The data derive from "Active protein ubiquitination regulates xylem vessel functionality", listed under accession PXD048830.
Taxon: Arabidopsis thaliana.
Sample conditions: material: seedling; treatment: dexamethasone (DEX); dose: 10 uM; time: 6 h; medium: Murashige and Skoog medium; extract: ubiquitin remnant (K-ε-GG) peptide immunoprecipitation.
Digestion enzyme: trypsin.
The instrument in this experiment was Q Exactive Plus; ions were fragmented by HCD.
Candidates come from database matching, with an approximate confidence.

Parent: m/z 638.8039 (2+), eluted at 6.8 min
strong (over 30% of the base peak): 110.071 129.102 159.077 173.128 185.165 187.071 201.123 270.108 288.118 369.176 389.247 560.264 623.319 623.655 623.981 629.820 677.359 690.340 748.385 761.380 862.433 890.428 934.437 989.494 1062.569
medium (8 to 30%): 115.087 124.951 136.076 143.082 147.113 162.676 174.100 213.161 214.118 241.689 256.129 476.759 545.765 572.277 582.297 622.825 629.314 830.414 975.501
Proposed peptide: DATVEAGDEK(+114.04)K - 99%
Modified residues: a diglycine remnant of ubiquitin on K10 | Error: -0.8 ppm | Share of listed intensity explained: 40% | Bond coverage: 7 of 10 | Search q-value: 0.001 | Stretches of unproven order: D1-A2, G7-E9
Labelled peaks: 890.428 -> y7, 270.108 -> b3-H2O, 761.380 -> y6, 129.102 -> y1-H2O, 690.340 -> y5, 369.176 -> b4-H2O, 989.494 -> y8, 389.247 -> y2, 159.077 -> a2, 288.118 -> b3, 187.071 -> b2, 572.277 -> y10-H2O++, 545.765 -> y9++, 147.113 -> y1